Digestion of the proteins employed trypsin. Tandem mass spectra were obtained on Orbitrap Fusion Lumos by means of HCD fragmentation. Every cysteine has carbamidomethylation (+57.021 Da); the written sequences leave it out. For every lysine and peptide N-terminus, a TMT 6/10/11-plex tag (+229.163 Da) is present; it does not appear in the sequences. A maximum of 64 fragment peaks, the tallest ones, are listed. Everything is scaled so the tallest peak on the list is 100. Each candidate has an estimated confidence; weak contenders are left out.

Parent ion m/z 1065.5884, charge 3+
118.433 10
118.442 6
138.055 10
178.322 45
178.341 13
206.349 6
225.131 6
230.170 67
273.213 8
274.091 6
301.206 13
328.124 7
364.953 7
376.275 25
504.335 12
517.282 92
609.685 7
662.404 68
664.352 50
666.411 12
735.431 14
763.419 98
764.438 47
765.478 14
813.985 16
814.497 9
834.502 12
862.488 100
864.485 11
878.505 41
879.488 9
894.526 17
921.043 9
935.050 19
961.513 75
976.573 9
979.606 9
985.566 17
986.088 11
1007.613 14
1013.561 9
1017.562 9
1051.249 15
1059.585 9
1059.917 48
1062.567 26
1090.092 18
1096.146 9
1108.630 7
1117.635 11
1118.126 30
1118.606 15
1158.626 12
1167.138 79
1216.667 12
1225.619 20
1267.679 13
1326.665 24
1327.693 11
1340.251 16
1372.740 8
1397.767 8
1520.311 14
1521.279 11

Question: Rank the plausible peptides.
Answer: ATDFVVPGPGKVEITYTPSDGTQK, near certain

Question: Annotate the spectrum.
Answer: cleaved tag = 230.170 | a1 = 273.213 | b1 = 301.206 | y1 = 376.275 | y2 = 504.335 | b3 = 517.282 | y4 = 662.404 | b4 = 664.352 | int. PGPGK = 666.411 | b5 = 763.419 | b11^2+ = 764.438 | int. PGPGKV = 765.478 | b12^2+ = 813.985 | b6 = 862.488 | b13^2+ = 878.505 | b14^2+ = 935.050 | y7 = 961.513 | b15-H2O^2+ = 976.573 | b15^2+ = 985.566 | p-H2O^3+ = 1059.585 | p-NH3^3+ = 1059.917 | y8 = 1062.567 | y16^2+ = 1090.092 | b17-H2O^2+ = 1108.630 | b17^2+ = 1117.635 | y17^2+ = 1118.606 | y18-NH3^2+ = 1158.626 | y18^2+ = 1167.138 | y19^2+ = 1216.667 | y9 = 1225.619 | y10 = 1326.665

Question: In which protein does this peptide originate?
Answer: Isocitrate dehydrogenase [NADP] cytoplasmic (IDH1, O75874), residues 141 to 164.

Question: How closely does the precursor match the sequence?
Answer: The m/z should be 1065.5899 in theory, so the error is -1.4 ppm.

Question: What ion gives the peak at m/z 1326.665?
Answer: m/z 1326.665 represents y10, namely the last 10 residues (TYTPSDGTQK), charge 1+.

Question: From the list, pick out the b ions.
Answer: b1, b3, b4, b5, b6, b11, b12, b13, b14, b15 and b17.